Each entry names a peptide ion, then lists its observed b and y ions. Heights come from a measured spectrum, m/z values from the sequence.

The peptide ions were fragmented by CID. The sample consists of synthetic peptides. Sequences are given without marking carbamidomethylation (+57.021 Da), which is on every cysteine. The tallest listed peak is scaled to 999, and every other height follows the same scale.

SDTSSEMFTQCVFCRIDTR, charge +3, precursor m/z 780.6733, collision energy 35
    276.167 ... 151 (y2)
    304.114 ... 70 (b3)
    330.693 ... 23 (y5^2+)
    391.194 ... 46 (y3)
    410.708 ... 35 (y6^2+)
    478.178 ... 46 (b5)
    484.243 ... 116 (y7^2+)
    504.278 ... 23 (y4)
    533.777 ... 46 (y8^2+)
    607.221 ... 128 (b6)
    613.792 ... 209 (y9^2+)
    660.379 ... 35 (y5)
    677.821 ... 244 (y10^2+)
    728.345 ... 372 (y11^2+)
    738.261 ... 174 (b7)
    801.879 ... 662 (y12^2+)
    820.409 ... 35 (y6)
    867.400 ... 999 (y13^2+)
    885.329 ... 105 (b8)
    918.871 ... 58 (b15^2+)
    931.921 ... 755 (y14^2+)
    967.478 ... 58 (y7)
    975.413 ... 976 (b16^2+)
    986.377 ... 58 (b9)
    1018.953 ... 941 (y16^2+)
    1032.927 ... 128 (b17^2+)
    1066.546 ... 23 (y8)
    1069.477 ... 848 (y17^2+)
    1083.450 ... 81 (b18^2+)
    1114.436 ... 70 (b10)
    1126.990 ... 46 (y18^2+)
    1373.535 ... 12 (b12)

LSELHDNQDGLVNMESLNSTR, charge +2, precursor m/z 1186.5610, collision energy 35
    363.199 ... 20 (y3)
    477.242 ... 80 (y4)
    580.309 ... 100 (b5)
    590.326 ... 50 (y5)
    611.789 ... 10 (b11^2+)
    660.832 ... 30 (y12^2+)
    677.358 ... 300 (y6)
    695.336 ... 170 (b6)
    806.400 ... 160 (y7)
    809.379 ... 80 (b7)
    839.397 ... 20 (y15^2+)
    937.437 ... 320 (b8)
    948.444 ... 10 (b17^2+)
    965.440 ... 450 (y17^2+)
    1005.465 ... 20 (b18^2+)
    1021.982 ... 320 (y18^2+)
    1051.484 ... 679 (y9)
    1052.464 ... 899 (b9)
    1086.503 ... 70 (y19^2+)
    1109.486 ... 60 (b10)
    1130.019 ... 60 (y20^2+)
    1150.552 ... 360 (y10)
    1222.570 ... 210 (b11)
    1263.636 ... 60 (y11)
    1320.658 ... 999 (y12)
    1321.638 ... 899 (b12)
    1435.681 ... 350 (y13)
    1563.743 ... 100 (y14)
    1566.722 ... 100 (b14)
    1677.786 ... 360 (y15)
    1695.764 ... 190 (b15)
    1782.796 ... 30 (b16)
    1792.813 ... 260 (y16)
    1895.880 ... 50 (b17)
    1929.872 ... 60 (y17)

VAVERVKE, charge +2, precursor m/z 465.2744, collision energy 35
    148.060 ... 60 (y1)
    171.113 ... 400 (b2)
    266.166 ... 20 (y4^2+)
    270.181 ... 90 (b3)
    276.155 ... 120 (y2)
    327.700 ... 10 (b6^2+)
    330.687 ... 20 (y5^2+)
    375.224 ... 130 (y3)
    380.222 ... 999 (y6^2+)
    391.748 ... 310 (b7^2+)
    399.224 ... 70 (b4)
    415.740 ... 709 (y7^2+)
    531.325 ... 180 (y4)
    555.325 ... 110 (b5)
    654.393 ... 320 (b6)
    660.367 ... 380 (y5)
    759.436 ... 709 (y6)
    782.488 ... 200 (b7)
    830.473 ... 140 (y7)

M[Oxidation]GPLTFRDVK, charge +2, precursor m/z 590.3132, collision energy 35
    205.064 ... 10 (b2)
    246.181 ... 410 (y2)
    302.117 ... 10 (b3)
    361.208 ... 10 (y3)
    415.201 ... 10 (b4)
    467.726 ... 30 (b8^2+)
    488.285 ... 120 (y8^2+)
    516.249 ... 20 (b5)
    517.309 ... 70 (y4)
    664.378 ... 100 (y5)
    765.425 ... 90 (y6)
    819.418 ... 20 (b7)
    878.509 ... 10 (y7)
    934.445 ... 999 (b8)
    975.562 ... 30 (y8)
    1032.584 ... 20 (y9)
    1033.514 ... 190 (b9)